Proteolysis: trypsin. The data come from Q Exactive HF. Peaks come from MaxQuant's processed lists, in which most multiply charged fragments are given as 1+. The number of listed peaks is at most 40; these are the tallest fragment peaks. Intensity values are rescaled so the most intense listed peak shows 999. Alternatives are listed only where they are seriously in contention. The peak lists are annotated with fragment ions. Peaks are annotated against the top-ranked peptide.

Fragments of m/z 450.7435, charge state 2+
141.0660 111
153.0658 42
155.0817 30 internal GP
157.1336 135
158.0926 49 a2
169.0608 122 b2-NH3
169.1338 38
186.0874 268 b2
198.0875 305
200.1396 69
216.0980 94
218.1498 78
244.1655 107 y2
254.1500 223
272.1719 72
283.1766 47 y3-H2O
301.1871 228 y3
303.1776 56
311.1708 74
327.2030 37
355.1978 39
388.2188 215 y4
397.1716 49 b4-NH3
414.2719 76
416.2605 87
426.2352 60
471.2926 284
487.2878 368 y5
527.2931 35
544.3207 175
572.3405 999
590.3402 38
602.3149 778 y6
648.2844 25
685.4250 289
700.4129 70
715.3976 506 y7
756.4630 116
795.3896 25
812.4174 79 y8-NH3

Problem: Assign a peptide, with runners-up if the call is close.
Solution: {"ANIDVSGPK": "99%"}

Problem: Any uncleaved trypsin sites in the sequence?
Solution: Zero.

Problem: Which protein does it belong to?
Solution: AHNAK nucleoprotein (Ahnak, E9Q616), residues 1530 to 1538.